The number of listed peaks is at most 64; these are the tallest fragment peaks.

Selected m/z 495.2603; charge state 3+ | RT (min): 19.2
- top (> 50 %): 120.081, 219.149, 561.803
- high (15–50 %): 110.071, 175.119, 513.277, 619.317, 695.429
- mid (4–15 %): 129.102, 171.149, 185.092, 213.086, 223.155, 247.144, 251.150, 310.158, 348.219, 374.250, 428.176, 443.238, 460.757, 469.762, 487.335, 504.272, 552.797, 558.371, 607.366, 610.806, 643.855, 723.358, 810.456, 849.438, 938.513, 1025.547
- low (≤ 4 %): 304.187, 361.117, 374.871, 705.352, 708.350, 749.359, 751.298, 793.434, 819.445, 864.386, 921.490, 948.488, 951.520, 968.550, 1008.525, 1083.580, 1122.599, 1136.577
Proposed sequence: FVDPSQDHALAKR
How sure: high
PTMs: none
Elemental formula: C65H102N20O20
Cleavages seen: 10 of 12
Taxon: Homo sapiens
Order not shown by the fragments: F1-V2, A11-K12
Assigned peaks:
175.119 → y1 +R
374.250 → y3 +AK
487.335 → y4 +L
558.371 → y5 +A
695.429 → y6 +H
348.219 → y6++
810.456 → y7 +D
938.513 → y8 +Q
469.762 → y8++
1025.547 → y9 +S
513.277 → y9++
1122.599 → y10 +P
561.803 → y10++
374.871 → y10+++
619.317 → y11++ +D
247.144 → b2 +FV
793.434 → y7-NH3
921.490 → y8-NH3
460.757 → y8-H2O++
1008.525 → y9-NH3
504.272 → y9-H2O++
552.797 → y10-H2O++
610.806 → y11-NH3++
219.149 → a2
185.092 → PS internal
213.086 → DP internal
428.176 → DPSQ internal
110.071 → imm H
120.081 → imm F

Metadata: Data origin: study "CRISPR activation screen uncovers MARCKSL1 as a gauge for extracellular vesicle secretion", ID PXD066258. Sample origin: Homo sapiens. Digest: trypsin. Frag. method: HCD.